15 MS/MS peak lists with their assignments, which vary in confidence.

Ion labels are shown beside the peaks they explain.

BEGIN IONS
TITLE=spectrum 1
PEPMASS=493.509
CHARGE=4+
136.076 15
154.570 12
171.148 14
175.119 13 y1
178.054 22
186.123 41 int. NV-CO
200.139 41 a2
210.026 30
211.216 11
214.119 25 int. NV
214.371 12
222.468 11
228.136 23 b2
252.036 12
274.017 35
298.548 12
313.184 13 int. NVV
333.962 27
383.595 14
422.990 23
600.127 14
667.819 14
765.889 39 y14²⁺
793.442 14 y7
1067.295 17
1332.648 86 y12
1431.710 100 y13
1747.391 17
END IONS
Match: NLNVVVGS[Formyl]EHTHGAQKPR (long shot, 35%)
Observed mass: 1970.007 Da

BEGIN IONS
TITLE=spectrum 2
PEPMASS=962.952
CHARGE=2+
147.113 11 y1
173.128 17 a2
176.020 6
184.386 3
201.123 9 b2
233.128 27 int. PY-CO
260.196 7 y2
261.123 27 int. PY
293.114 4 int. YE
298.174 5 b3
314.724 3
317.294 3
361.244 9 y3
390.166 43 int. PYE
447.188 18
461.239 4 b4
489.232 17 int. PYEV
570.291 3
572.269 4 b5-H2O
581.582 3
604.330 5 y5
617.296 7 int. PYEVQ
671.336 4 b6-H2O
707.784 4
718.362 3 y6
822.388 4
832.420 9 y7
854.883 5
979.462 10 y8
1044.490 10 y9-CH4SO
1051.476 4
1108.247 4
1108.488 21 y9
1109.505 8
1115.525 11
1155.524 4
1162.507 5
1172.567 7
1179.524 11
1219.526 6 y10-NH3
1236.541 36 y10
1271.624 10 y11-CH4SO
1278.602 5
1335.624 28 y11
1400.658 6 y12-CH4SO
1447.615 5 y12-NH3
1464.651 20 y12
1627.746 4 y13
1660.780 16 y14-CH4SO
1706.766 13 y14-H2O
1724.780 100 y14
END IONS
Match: SLPYEVQEM[Oxidation]NND[Carbamidomethyl]ATLK (likely, 75%)
Observed mass: 1923.889 Da

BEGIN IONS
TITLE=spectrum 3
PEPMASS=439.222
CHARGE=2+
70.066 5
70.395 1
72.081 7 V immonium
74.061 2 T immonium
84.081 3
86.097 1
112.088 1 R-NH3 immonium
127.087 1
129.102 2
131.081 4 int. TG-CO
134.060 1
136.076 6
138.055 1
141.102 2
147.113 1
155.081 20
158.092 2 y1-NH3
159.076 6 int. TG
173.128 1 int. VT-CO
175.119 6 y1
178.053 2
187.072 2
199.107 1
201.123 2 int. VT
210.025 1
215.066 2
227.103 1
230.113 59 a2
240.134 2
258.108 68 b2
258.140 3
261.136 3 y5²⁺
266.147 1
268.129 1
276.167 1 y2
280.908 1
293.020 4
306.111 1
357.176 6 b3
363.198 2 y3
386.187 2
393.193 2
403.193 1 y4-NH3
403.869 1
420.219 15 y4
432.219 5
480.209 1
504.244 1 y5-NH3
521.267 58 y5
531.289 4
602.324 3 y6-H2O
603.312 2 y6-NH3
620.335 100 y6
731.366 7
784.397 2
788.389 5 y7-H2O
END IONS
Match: AE[Carbamidomethyl]VTGSTR (toss-up, 40%); alternatively [Carbamidomethyl]-AEVTGSTR (long shot, 35%)
Observed mass: 876.429 Da

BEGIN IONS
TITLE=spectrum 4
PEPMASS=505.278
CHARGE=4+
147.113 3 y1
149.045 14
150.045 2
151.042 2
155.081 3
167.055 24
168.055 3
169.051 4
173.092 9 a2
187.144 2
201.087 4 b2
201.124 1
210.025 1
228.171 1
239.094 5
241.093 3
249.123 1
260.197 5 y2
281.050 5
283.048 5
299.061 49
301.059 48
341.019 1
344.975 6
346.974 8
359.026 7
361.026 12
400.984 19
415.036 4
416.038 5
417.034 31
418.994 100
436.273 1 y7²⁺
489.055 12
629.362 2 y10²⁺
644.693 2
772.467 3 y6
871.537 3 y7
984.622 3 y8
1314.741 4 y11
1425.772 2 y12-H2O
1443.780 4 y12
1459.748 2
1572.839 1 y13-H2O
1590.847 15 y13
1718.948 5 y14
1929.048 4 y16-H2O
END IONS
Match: AEVKFEGD[Carbamidomethyl]TLVNRIELK (likely, 65%); alternatively AEVKFE[Carbamidomethyl]GDTLVNRIELK (long shot, 10%)
Observed mass: 2017.083 Da

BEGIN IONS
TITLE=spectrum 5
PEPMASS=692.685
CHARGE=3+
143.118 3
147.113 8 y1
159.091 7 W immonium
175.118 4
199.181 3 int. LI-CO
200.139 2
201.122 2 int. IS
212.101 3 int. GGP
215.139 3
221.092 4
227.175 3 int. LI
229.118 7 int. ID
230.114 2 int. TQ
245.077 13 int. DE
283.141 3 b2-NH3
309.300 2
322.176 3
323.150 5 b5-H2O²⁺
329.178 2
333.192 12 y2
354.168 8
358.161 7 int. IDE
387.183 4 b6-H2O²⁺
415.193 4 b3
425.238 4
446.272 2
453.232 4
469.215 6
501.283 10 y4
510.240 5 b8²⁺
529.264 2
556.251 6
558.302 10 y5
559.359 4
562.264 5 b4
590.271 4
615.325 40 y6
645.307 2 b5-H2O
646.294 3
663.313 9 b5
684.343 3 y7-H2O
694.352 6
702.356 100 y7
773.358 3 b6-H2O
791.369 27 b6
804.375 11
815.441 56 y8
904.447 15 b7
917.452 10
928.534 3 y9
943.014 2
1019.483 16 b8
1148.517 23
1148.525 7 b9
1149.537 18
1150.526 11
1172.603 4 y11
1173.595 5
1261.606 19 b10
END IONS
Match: [Carbamidomethyl]-KNDFTQIDELISGGPAWK (toss-up, 50%); alternatively K[Carbamidomethyl]NDFTQIDELISGGPAWK (long shot, 10%); alternatively KND[Carbamidomethyl]FTQIDELISGGPAWK (long shot, 10%)
Observed mass: 2075.033 Da

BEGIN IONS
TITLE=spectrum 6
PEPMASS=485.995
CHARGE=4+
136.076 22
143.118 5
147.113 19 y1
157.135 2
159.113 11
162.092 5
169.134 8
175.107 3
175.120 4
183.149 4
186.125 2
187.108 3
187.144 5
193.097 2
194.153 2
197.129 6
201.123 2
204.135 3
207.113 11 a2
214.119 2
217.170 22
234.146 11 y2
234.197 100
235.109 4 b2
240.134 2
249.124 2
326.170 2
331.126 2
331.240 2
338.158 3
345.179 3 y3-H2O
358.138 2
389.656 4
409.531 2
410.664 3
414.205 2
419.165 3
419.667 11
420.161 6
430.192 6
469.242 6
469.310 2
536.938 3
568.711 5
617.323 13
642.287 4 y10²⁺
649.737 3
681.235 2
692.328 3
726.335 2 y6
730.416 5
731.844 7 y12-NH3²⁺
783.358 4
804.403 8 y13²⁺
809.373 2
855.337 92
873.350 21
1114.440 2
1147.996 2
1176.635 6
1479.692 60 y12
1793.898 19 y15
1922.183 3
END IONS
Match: FSVKPVE[Carbamidomethyl]NEKDTFESK (long shot, 20%); alternatively FSVKPVENE[Carbamidomethyl]KDTFESK (long shot, 20%); alternatively FSVKPVENEKD[Carbamidomethyl]TFESK (long shot, 20%)
Observed mass: 1939.951 Da

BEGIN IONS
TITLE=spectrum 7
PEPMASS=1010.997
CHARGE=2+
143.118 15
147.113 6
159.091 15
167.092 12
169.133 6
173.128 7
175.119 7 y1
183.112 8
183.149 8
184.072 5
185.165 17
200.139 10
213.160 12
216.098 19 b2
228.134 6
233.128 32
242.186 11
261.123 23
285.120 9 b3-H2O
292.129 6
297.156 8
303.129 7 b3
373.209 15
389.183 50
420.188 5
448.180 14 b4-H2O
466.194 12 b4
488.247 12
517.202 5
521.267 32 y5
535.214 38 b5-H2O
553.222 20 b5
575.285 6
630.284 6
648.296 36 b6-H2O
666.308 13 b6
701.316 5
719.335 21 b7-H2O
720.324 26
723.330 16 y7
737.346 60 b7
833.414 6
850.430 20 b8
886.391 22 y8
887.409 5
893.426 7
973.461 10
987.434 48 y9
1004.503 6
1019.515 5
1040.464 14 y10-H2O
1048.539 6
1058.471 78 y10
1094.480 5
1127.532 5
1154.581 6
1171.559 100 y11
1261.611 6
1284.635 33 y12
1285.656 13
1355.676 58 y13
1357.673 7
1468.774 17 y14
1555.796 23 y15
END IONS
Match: [Carbamidomethyl]-TGSYSLAILATYSDGSTTR (likely, 65%)
Observed mass: 2019.979 Da

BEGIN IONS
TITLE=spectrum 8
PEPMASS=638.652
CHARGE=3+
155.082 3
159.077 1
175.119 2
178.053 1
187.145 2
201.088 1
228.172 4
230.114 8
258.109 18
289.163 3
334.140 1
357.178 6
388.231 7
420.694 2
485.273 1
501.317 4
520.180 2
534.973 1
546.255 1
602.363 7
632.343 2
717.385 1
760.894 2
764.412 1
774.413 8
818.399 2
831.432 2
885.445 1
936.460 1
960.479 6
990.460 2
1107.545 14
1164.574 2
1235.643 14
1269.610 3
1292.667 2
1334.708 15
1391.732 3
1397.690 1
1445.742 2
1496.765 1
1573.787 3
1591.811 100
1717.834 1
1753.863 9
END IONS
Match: no confident match
Observed mass: 1912.934 Da

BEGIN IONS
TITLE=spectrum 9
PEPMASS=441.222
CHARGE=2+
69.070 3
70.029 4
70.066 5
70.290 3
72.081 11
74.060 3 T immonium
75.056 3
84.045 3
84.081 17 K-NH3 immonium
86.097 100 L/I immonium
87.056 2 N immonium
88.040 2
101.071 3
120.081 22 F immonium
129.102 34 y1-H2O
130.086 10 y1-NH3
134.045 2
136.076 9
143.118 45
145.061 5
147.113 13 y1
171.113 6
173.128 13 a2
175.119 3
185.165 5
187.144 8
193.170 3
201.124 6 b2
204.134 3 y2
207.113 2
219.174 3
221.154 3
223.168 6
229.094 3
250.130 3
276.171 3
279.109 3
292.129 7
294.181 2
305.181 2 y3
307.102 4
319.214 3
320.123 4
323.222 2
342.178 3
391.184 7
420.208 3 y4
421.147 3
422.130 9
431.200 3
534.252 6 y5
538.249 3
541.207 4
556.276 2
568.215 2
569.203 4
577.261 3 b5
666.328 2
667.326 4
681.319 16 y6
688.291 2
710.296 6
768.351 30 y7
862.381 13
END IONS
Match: ISFNS[Formyl]TGK (very likely, 90%)
Chemical formula: C38H60N10O14 | Intensity explained: 54% | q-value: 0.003 | Protein: TonB-dependent Receptor Plug Domain (SAMN05444388_10978, A0A1M5S0F2) | Residues: 568-575 | Observed mass: 880.429 Da

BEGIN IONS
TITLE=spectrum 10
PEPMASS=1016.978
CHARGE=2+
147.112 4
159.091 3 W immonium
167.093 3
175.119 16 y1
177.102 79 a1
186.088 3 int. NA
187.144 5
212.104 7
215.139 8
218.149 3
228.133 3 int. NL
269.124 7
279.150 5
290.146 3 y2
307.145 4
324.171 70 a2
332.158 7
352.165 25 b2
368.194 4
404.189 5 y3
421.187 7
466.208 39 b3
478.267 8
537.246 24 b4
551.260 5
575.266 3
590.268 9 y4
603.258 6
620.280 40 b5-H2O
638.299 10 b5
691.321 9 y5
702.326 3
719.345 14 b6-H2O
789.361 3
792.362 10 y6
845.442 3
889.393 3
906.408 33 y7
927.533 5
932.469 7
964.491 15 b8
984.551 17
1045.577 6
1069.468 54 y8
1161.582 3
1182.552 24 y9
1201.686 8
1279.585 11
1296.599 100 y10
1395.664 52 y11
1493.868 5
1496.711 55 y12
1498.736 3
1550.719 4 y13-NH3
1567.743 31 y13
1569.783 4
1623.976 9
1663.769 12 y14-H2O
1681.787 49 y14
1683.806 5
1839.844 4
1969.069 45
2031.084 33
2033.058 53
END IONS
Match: [Carbamidomethyl]-FFNATVNLYNTTWNDR (likely, 70%)
Observed mass: 2031.941 Da

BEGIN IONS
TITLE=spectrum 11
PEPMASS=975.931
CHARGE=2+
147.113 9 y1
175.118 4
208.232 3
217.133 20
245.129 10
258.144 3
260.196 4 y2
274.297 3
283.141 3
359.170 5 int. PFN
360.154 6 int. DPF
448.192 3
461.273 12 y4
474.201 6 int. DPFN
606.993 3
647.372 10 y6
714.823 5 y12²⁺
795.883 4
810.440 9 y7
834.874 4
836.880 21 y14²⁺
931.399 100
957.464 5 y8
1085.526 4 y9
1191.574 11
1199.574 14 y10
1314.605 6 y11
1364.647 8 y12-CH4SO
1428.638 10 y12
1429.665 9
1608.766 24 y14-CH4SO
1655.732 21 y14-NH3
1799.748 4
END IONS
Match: YDPFNN[Deamidated]NQM[Oxidation]YSVNSIK (very likely, 95%)
Chemical formula: C85H123N21O30S | Intensity explained: 49% | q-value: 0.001 | Protein: SusC-like TonB-dependent receptor (Fjoh_0403, A5FMY7) | Residues: 717-732 | Observed mass: 1949.847 Da

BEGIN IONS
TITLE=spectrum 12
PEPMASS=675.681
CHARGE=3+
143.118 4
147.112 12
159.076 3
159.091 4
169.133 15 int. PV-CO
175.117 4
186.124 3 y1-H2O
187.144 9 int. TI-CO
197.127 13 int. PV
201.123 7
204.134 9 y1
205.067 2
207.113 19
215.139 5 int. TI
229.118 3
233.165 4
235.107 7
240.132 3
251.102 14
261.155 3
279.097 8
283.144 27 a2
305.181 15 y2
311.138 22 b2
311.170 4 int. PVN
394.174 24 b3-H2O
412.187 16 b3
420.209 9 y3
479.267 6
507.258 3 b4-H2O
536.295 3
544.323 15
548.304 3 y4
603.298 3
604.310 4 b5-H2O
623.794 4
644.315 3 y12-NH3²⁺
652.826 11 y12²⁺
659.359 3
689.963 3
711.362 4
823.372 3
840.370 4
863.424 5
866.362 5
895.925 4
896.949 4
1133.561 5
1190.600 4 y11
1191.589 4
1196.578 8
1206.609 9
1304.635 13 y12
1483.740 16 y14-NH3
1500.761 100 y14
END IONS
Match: FYTIPVNGGNATEIKDTK[Carbamidomethyl] (toss-up, 45%); alternatively FYTIPVNGGNATEIKD[Carbamidomethyl]TK (long shot, 20%)
Observed mass: 2024.021 Da

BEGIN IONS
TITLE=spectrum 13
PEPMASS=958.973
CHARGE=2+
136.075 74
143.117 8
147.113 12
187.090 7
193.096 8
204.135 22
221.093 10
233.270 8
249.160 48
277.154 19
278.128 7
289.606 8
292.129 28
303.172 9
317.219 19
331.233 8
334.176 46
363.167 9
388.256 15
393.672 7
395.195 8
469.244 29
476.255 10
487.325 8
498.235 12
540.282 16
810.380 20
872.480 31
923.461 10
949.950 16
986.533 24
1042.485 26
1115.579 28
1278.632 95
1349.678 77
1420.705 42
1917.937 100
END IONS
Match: no reliable match
Observed mass: 1915.931 Da

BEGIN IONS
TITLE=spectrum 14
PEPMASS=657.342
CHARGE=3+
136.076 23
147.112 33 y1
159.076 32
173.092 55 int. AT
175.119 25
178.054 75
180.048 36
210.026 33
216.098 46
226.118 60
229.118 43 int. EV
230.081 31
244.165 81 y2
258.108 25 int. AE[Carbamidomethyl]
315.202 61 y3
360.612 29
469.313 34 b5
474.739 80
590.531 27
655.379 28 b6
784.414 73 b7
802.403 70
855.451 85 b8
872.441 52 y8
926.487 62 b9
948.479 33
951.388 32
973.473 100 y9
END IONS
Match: KAVVAE[Carbamidomethyl]EAAATEEVEAAPK (toss-up, 60%); alternatively [Carbamidomethyl]-KAVVAEEAAATEEVEAAPK (long shot, 5%); alternatively KAVVAEE[Carbamidomethyl]AAATEEVEAAPK (long shot, 5%)
Observed mass: 1969.004 Da

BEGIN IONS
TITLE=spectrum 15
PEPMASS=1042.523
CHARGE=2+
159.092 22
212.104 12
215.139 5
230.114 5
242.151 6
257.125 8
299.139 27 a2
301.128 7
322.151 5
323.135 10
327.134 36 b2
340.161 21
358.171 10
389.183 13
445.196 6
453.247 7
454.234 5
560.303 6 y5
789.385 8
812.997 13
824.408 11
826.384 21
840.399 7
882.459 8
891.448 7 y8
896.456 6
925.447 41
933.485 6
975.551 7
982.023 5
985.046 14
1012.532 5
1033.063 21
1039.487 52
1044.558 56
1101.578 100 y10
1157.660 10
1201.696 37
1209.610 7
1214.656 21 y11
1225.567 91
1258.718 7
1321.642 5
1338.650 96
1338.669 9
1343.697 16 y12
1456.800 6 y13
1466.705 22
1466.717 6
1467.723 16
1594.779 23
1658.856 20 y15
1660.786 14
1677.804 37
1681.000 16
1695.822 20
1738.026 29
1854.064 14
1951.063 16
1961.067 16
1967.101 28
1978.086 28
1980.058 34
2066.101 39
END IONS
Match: YYVSDLEIPLTTEGLAD[Carbamidomethyl]K (long shot, 35%)
Observed mass: 2083.031 Da

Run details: Taxon: Flavobacterium johnsoniae. Protease for the digest: trypsin. Measurements were performed with Q Exactive Plus as the instrument. Multiply charged fragments may be listed at their singly charged m/z, since the data were charge-deconvoluted.